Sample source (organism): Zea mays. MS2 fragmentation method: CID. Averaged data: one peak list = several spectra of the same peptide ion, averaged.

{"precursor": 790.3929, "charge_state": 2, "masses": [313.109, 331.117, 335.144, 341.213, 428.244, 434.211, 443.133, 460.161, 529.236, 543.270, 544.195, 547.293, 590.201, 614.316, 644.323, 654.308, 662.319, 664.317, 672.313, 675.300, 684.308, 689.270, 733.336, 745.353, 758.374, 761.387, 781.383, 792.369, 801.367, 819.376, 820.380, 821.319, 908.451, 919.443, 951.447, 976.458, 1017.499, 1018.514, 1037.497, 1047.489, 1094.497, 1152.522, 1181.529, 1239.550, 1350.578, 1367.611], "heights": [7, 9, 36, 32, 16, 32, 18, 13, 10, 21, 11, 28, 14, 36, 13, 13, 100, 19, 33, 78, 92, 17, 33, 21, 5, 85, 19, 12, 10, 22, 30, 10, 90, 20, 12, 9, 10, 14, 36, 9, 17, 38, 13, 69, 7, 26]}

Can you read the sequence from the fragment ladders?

Precursor at m/z 790.3929 and 2+, hence neutral mass 1578.771 Da.

y-ion series, C-terminus onward, starting at 19.018 (water plus a proton):
y(n) 335.144: +316.126 = a gap that this step does not resolve
y(n) 434.211: +99.067 = V
y(n) 547.293: +113.082 = L/I
y(n) 662.319: +115.026 = D
y(n) 761.387: +99.068 = V
y(n) 908.451: +147.064 = F
y(n) 1037.497: +129.046 = E
y(n) 1152.522: +115.025 = D
y(n) 1239.550: +87.028 = S
y(n) 1367.611: +128.061 = Q
Difference between MH+ and the last y ion: 212.17 = a gap (could be L/I + V, in either order)

b series, reading in from the N-terminus, initial value a proton (1.007):
b(n) 341.213: +340.206 = a gap that this step does not resolve
b(n) 428.244: +87.031 = S
b(n) 543.270: +115.026 = D
b(n) 672.313: +129.043 = E
b(n) 819.376: +147.063 = F

Putting the steps together: <212.17>QSDEFVDLV<316.126>. This is not a full sequence. I and L are not distinguished.

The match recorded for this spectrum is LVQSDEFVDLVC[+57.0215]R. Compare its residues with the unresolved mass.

Gap 212.17 -> LV (212.152)
Gap 316.126 -> C[+57.0215]R (316.132)
Calculated mass 1578.771 Da; observed 1578.771 Da.

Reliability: confident
Fragment ions: 335.144 is y2 | 434.211 is y3 | 547.293 is y4 | 662.319 is y5 | 761.387 is y6 | 908.451 is y7 | 1037.497 is y8 | 1152.522 is y9 | 1239.550 is y10 | 1367.611 is y11 | 684.308 is y11++ | 341.213 is b3 | 428.244 is b4 | 543.270 is b5 | 672.313 is b6 | 819.376 is b7 | 1350.578 is y11-NH3 | 675.300 is y11-H2O++ | 801.367 is b7-H2O | 644.323 is a6 | 781.383 is parent-H2O++ | 313.109 is QSD-H2O internal | 331.117 is QSD internal | 460.161 is QSDE internal